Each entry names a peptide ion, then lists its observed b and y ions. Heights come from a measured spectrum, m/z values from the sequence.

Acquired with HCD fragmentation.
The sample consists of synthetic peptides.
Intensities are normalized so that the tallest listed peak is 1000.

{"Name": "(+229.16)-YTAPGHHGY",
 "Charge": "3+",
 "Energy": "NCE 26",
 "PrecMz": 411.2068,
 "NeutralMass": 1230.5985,
 "peak_mz": [182.081, 239.103, 257.114, 334.151, 376.162, 393.234, 494.281, 513.220, 525.770, 565.318, 570.242, 667.295, 719.393, 856.451],
 "height": [80, 60, 20, 740, 290, 250, 1000, 80, 50, 740, 250, 760, 30, 40],
 "label": ["y1", "y2", "y4++", "y6++", "y3", "b1", "b2", "y4", "b8++", "b3", "y5", "y6", "b5", "b6"]}

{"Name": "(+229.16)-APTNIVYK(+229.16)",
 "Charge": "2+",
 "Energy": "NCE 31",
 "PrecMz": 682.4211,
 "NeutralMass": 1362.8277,
 "peak_mz": [301.207, 376.276, 499.308, 532.321, 539.339, 613.351, 638.407, 726.435, 751.492, 825.503, 865.534, 966.582, 988.567, 1063.635],
 "height": [950, 200, 40, 140, 380, 130, 320, 190, 90, 190, 80, 60, 100, 1000],
 "label": ["b1", "y1", "b3", "y7++", "y2", "b4", "y3", "b5", "y4", "b6", "y5", "y6", "b7", "y7"]}

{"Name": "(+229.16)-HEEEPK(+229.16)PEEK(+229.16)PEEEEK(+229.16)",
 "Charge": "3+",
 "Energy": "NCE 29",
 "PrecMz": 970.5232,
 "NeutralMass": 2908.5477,
 "peak_mz": [367.229, 376.276, 496.272, 505.318, 604.837, 625.314, 634.361, 673.882, 717.885, 738.403, 754.357, 763.404, 782.406, 851.451, 961.035, 989.499, 1030.080, 1074.083, 1078.606, 1138.604, 1143.128, 1203.126, 1207.649, 1208.668, 1267.647, 1272.170, 1346.757, 1434.763, 1475.799, 1563.806, 1701.895],
 "height": [210, 210, 260, 120, 310, 270, 120, 280, 140, 220, 550, 120, 200, 340, 690, 690, 50, 190, 1000, 110, 190, 110, 310, 260, 150, 290, 150, 100, 80, 120, 190],
 "label": ["b1", "y1", "b2", "y2", "b6++", "b3", "y3", "y7++", "b8++", "y8++", "b4", "y4", "b9++", "y10++", "b10++", "y6", "y11++", "b12++", "y12++", "b13++", "y13++", "b14++", "y14++", "b6", "b15++", "y15++", "y7", "b8", "y8", "b9", "y10"]}

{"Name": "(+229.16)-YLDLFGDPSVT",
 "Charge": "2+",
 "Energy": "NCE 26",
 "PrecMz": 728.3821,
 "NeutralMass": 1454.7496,
 "peak_mz": [120.066, 219.134, 393.234, 403.219, 506.318, 621.345, 734.429, 881.497, 938.518, 1053.545, 1237.630],
 "height": [10, 70, 10, 240, 30, 110, 380, 230, 130, 1000, 100],
 "label": ["y1", "y2", "b1", "y4", "b2", "b3", "b4", "b5", "b6", "b7", "b9"]}

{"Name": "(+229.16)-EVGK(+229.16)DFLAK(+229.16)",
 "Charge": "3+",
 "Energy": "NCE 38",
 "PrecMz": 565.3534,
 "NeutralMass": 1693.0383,
 "peak_mz": [359.213, 376.276, 436.784, 447.313, 458.281, 494.297, 515.303, 560.397, 567.832, 590.379, 618.889, 624.374, 659.892, 668.424, 707.465, 822.492, 987.588],
 "height": [350, 210, 60, 290, 130, 1000, 20, 150, 210, 50, 180, 170, 120, 270, 330, 80, 20],
 "label": ["b1", "y1", "b4++", "y2", "b2", "b5++", "b3", "y3", "b6++", "y6++", "y7++", "b7++", "b8++", "y8++", "y4", "y5", "b5"]}

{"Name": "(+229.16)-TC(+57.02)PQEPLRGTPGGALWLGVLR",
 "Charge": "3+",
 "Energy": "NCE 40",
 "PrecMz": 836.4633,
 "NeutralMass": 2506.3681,
 "peak_mz": [175.119, 288.203, 331.218, 387.271, 444.293, 491.249, 557.377, 569.840, 588.301, 606.324, 634.835, 685.358, 716.360, 726.925, 743.456, 762.396, 783.467, 790.906, 826.425, 831.994, 845.402, 856.540, 882.967, 896.515, 927.577, 942.455, 976.007, 984.599, 1009.071, 1032.549, 1041.620, 1055.539, 1061.059, 1089.086, 1110.594, 1138.673, 1167.135, 1239.721, 1296.742, 1369.710, 1764.926],
 "height": [930, 120, 370, 40, 210, 780, 150, 40, 20, 130, 40, 70, 350, 40, 220, 40, 30, 250, 710, 670, 920, 130, 800, 60, 50, 40, 280, 110, 330, 130, 220, 80, 220, 240, 60, 1000, 160, 110, 480, 20, 20],
 "label": ["y1", "y2", "b1", "y3", "y4", "b2", "y5", "y11++", "b3", "b8++", "b9++", "b10++", "b4", "y14++", "y6", "b12++", "y15++", "b13++", "b14++", "y16++", "b5", "y7", "b15++", "y17++", "y8", "b6", "b16++", "y9", "y19++", "b17++", "y10", "b7", "b18++", "y20++", "b19++", "y11", "b20++", "y12", "y13", "b10", "b15"]}

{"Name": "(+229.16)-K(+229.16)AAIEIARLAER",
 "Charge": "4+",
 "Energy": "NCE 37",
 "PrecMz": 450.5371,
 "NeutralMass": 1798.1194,
 "peak_mz": [175.119, 294.218, 304.162, 322.696, 329.736, 358.214, 365.255, 375.199, 414.756, 421.797, 437.955, 475.650, 479.277, 486.318, 488.283, 499.329, 535.819, 542.343, 542.860, 571.338, 578.379, 606.857, 658.465, 729.502, 971.629],
 "height": [450, 70, 40, 20, 100, 20, 390, 170, 340, 350, 150, 30, 40, 1000, 280, 70, 50, 240, 200, 80, 90, 160, 10, 20, 30],
 "label": ["y1", "b1++", "y2", "y5++", "b2++", "y6++", "b3++", "y3", "y7++", "b4++", "b8+++", "b9+++", "y8++", "b5++", "y4", "b10+++", "y9++", "b11+++", "b6++", "y10++", "b7++", "y11++", "b2", "b3", "b5"]}

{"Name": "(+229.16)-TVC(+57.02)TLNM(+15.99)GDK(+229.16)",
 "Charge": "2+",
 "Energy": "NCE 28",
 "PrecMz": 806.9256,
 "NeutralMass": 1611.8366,
 "peak_mz": [331.218, 376.276, 430.286, 491.303, 548.324, 590.317, 691.365, 695.360, 804.449, 809.402, 918.492, 922.487, 1023.534, 1237.575, 1282.633],
 "height": [260, 1000, 260, 50, 130, 140, 110, 70, 180, 150, 120, 50, 90, 270, 70],
 "label": ["b1", "y1", "b2", "y2", "y3", "b3", "b4", "y4", "b5", "y5", "b6", "y6", "y7", "b9", "y9"]}

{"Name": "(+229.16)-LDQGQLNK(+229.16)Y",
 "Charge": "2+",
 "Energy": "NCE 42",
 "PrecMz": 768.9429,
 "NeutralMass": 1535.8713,
 "peak_mz": [343.254, 458.281, 539.339, 586.340, 643.361, 653.382, 766.466, 771.420, 884.504, 894.525, 951.546, 998.547, 1079.605, 1194.632],
 "height": [230, 1000, 260, 200, 250, 300, 160, 480, 160, 40, 140, 160, 100, 80],
 "label": ["b1", "b2", "y2", "b3", "b4", "y3", "y4", "b5", "b6", "y5", "y6", "b7", "y7", "y8"]}

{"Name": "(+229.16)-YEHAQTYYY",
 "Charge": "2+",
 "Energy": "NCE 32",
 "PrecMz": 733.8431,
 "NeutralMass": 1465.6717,
 "peak_mz": [182.081, 345.145, 365.690, 393.234, 429.719, 480.243, 522.276, 561.775, 643.306, 659.335, 730.372, 858.431, 959.478, 1122.542],
 "height": [51, 205, 256, 51, 1000, 744, 256, 179, 51, 487, 564, 231, 103, 51],
 "label": ["y1", "y2", "b4++", "b1", "b5++", "b6++", "b2", "b7++", "b8++", "b3", "b4", "b5", "b6", "b7"]}